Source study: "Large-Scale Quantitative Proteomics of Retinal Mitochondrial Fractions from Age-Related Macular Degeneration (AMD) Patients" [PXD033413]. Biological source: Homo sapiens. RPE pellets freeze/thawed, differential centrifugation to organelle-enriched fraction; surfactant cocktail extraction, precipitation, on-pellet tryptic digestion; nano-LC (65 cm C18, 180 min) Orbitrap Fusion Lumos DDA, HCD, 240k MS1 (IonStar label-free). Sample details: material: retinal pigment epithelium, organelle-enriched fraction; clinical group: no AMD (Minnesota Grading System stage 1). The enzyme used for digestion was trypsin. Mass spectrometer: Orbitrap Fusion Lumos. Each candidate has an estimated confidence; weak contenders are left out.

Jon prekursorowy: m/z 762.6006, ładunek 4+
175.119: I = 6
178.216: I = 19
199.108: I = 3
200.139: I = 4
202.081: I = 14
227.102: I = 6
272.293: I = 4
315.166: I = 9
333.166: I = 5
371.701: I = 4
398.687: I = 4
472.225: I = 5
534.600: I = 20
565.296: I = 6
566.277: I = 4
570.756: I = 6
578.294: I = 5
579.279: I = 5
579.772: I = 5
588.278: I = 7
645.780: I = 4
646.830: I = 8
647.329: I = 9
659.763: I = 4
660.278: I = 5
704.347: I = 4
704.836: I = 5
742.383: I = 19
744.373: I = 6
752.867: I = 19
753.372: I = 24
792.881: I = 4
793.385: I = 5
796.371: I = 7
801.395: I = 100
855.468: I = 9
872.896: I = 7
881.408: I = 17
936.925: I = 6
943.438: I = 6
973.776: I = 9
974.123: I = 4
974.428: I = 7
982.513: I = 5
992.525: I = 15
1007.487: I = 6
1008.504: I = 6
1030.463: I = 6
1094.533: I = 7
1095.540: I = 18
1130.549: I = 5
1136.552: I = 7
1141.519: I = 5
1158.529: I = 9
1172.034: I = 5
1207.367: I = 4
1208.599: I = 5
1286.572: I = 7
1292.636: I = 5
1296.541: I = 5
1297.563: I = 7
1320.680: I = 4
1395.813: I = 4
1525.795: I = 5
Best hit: GAPETLHSMFSQC(cam)PPDYHHIHTEISR
Assignment confidence: confident
Mods: carbamidomethylation on C13
Formula: C132H195N39O41S2
Cleavages seen: 13 of 25
Observed mass: 3046.373 Da
Fragment assignments: 175.119 y1 +R, 742.383 y6, 371.701 y6++, 855.468 y7 +I, 992.525 y8 +H, 565.296 y9++ +H, 1292.636 y10 +Y, 646.830 y10++, 704.347 y11++ +D, 752.867 y12++ +P, 801.395 y13++ +P, 534.600 y13+++, 881.408 y14++ +C(cam), 973.776 y24+++, 793.385 b8, 1158.529 b11 +MFS, 579.772 b11++, 1286.572 b12 +Q, 792.881 y13-NH3++, 872.896 y14-NH3++, 936.925 y15-NH3++, 570.756 b11-H2O++, 199.108 internal-PE-CO, 227.102 internal-PE, 578.294 internal-PETLH, 647.329 y10++ M+1, 753.372 y12++ M+1